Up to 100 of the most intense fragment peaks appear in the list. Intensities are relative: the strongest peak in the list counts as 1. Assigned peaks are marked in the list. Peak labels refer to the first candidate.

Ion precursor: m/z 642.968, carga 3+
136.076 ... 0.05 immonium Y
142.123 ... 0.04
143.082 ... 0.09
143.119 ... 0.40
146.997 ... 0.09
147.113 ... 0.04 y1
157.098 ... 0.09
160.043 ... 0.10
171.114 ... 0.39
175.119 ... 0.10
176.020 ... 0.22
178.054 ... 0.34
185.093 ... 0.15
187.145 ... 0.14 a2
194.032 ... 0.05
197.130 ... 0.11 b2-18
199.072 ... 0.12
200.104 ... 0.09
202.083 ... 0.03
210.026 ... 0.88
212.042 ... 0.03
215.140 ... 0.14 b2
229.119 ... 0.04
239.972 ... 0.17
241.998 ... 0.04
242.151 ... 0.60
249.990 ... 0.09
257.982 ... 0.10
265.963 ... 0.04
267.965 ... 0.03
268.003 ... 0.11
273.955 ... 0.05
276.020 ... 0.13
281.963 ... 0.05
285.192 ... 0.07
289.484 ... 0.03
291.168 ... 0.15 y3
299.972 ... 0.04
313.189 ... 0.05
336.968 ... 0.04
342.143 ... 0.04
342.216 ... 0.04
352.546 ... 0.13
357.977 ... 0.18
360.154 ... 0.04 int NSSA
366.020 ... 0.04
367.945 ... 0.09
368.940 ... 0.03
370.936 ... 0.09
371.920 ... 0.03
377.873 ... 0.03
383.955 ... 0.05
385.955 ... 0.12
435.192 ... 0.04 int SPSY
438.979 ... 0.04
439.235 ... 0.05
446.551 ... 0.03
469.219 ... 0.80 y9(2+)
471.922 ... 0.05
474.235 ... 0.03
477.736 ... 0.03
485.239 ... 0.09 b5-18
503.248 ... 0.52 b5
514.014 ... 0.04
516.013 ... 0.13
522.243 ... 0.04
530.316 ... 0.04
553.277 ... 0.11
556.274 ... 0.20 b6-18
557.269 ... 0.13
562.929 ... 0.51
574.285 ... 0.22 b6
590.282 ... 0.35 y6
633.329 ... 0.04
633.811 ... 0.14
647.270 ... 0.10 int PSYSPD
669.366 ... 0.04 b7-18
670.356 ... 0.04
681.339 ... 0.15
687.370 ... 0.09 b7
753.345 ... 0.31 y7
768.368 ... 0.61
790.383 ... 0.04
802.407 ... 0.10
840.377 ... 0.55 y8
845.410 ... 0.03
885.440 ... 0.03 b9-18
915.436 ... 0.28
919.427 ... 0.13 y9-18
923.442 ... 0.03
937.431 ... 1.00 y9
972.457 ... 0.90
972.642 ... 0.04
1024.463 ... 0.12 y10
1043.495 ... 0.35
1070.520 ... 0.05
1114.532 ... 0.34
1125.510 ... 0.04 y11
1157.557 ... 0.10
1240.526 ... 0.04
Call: LTNSSAIDTSPSYSPDGSK
Confidence: confident, 99%
Chemical formula: C80H127N21O34
Calculated monoisotopic mass: 1925.8854 Da
Observed mass: 1925.882 Da
Order not fixed by the main ion series: L1-T2, N3-S5, S14-D16, G17-S18
Probably co-isolated: GIAAGFSQNTYR/2 at m/z 642.82, with b2 171.114, y1 175.119, b3 242.151, b4 313.189, y3 439.235, y4 553.277, y5 681.339, y6 768.368, y7 915.436, y8 972.457, y9 1043.495, y10 1114.532

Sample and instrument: Protease: trypsin. MS instrument: Q Exactive.